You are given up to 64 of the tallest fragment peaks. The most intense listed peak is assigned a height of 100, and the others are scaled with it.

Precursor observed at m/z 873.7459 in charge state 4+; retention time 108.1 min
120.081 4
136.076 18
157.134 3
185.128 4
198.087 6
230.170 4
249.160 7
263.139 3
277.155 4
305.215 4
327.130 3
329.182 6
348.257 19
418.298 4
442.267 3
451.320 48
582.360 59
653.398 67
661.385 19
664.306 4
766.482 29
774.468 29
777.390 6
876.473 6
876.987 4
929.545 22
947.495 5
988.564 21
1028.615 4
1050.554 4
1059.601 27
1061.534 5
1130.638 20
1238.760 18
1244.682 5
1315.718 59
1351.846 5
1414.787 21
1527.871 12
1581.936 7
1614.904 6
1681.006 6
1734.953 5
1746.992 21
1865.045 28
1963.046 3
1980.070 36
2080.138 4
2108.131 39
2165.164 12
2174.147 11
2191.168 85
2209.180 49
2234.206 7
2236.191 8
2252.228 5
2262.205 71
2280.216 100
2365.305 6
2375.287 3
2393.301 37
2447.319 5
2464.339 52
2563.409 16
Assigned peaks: {"451.320": "y_1 +K[TMTpro]", "582.360": "y_2 +M", "653.398": "y_3 +A", "766.482": "y_4 +I", "929.545": "y_5 +Y", "1028.615": "y_6 +V", "418.298": "b_1 +[TMTpro]-L", "661.385": "b_3 +NE", "774.468": "b_4 +I", "988.564": "b_6 +VD", "1059.601": "b_7 +A", "1130.638": "b_8 +A", "1244.682": "b_9 +N", "1315.718": "b_10 +A", "1414.787": "b_11 +V", "1527.871": "b_12 +I", "1614.904": "b_13 +S", "1865.045": "b_15 +HI", "1980.070": "b_16 +D", "2108.131": "b_17 +Q", "2209.180": "b_18 +T", "2280.216": "b_19 +A", "2393.301": "b_20 +L", "2464.339": "b_21 +A", "2563.409": "b_22 +V", "1963.046": "b_16-NH3", "2191.168": "b_18-H2O", "2262.205": "b_19-H2O", "2375.287": "b_20-H2O", "2447.319": "b_21-NH3", "2080.138": "a_17", "2252.228": "a_19", "2365.305": "a_20", "157.134": "int AL-CO", "185.128": "int AL", "249.160": "int YI-CO", "263.139": "int VY", "277.155": "int YI", "136.076": "imm. Y", "305.215": "whole tag"}
Leading candidate: [TMTpro]-LNEIVDAANAVISHIDQTALAVYIAMK[TMTpro]
How sure: strong
Formula: C144[13C]14H261N35[15N]4O46S
Calculated mass: 3490.9355 Da
Error: +5.4 ppm
Share of listed intensity explained: 85%
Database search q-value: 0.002
Protein: Tripeptidyl-peptidase 2 (Tpp2, Q64560)
Observed mass: 3490.954 Da

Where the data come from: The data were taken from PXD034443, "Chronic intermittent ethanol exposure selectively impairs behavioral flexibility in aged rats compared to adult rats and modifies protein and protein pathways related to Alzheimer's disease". The sample comes from Rattus norvegicus. Conditions of this sample: material: hippocampus; time: aged (70 weeks old at start); tmt mix: ethanol gavage and water gavage rats; fraction: 4. For digestion, trypsin was used. Instrument | Q Exactive HF.